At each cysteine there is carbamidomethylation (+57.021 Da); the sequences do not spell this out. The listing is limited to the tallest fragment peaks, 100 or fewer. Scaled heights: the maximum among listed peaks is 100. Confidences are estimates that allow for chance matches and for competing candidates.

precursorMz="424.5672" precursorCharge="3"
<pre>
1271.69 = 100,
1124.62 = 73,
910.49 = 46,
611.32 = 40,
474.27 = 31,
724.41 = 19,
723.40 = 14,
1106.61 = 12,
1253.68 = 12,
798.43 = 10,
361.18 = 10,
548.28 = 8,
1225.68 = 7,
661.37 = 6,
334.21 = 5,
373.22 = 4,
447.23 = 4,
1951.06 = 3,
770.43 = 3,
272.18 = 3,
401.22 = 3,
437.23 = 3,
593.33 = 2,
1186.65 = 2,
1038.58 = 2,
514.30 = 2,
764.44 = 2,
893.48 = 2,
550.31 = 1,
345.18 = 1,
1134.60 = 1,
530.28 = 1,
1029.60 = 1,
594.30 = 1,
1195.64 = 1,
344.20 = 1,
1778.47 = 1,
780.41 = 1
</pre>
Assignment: FK[hydroxyisobutyryl]WIHIEGR [very weak, 25%]; alternatively other [moderate, 75%]
Assignments: parent 1271.69, y8 1124.62, y7 910.49, y5 611.32, y4 474.27, y6 724.41, y8-H2O 1106.61, b5 798.43, y3 361.18, b3 548.28, b4 661.37, a2 334.21, internal K[hydroxyisobutyryl]W-CO 373.22, y7-NH3++ 447.23, a5 770.43, internal K[hydroxyisobutyryl]W 401.22, internal WIH 437.23, internal K[hydroxyisobutyryl]WI 514.30, b2-NH3 345.18, b3-H2O 530.28, y5-NH3 594.30, b2-H2O 344.20

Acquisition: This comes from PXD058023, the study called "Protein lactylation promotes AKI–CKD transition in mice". Species of origin: Mus musculus. The sample: material: kidney. Peptides were produced with trypsin as the protease. Acquisition was done on timsTOF Pro. Note that fragments of known charge are reported as if singly charged.